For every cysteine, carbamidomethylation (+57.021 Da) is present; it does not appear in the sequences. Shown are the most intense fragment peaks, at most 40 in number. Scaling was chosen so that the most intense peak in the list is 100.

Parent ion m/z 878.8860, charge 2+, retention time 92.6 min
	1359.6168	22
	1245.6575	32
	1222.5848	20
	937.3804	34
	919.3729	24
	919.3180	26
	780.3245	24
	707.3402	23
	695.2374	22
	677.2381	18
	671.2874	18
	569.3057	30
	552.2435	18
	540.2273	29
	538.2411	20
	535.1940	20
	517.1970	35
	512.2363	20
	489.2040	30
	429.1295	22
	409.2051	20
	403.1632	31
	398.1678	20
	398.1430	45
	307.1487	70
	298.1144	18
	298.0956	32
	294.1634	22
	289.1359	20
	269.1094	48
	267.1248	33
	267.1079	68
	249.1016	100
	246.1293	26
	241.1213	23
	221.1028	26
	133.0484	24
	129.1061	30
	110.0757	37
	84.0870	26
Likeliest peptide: EHMHCIEIAVETCK - confident, 99%
Elemental formula: C72H117N21O24S3 | Monoisotopic mass: 1755.7742 Da | Mass error: -9.6 ppm | Matched intensity: 49% | Cleavages seen: 7 of 13 | Organism: Helicobacter pylori | Measured neutral mass: 1755.757 Da
Peak assignments: 307.1487 [y2+] | 707.3402 [y6+] | 1222.5848 [y10+] | 1359.6168 [y11+] | 267.1079 [b2+] | 398.1430 [b3+] | 695.2374 [b5+] | 937.3804 [b7+] | 249.1016 [b2-H2O+] | 517.1970 [b4-H2O+] | 677.2381 [b5-H2O+] | 919.3729 [b7-H2O+] | 552.2435 [b9-H2O++] | 298.0956 [internal HC] | 403.1632 [internal CIE] | 540.2273 [internal HCIE]

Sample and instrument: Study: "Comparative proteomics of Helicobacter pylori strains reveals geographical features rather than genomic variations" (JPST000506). Sample conditions: organism: Helicobacter pylori. Protein digestion was performed with trypsin.